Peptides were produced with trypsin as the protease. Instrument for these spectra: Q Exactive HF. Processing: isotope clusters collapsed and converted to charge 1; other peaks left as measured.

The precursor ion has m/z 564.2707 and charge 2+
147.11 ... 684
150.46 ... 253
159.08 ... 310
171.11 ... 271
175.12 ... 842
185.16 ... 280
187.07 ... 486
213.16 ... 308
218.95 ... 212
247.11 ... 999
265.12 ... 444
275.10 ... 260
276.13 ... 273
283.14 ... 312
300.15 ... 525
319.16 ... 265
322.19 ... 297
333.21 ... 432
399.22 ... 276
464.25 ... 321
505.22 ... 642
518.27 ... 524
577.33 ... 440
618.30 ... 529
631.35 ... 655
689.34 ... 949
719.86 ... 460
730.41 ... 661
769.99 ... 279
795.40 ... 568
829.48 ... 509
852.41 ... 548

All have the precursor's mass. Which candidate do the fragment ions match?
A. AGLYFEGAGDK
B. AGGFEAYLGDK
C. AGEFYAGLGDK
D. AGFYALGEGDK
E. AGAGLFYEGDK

Answer: D
Ion matches (b and y): 2 for A, 3 for B, 2 for C, 7 for D and 2 for E.

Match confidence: secure
Fragment assignments: 147.11 (y1), 276.13 (b3), 300.15 (internal-LGE), 319.16 (y3), 505.22 (y5), 618.30 (y6), 689.34 (y7), 852.41 (y8)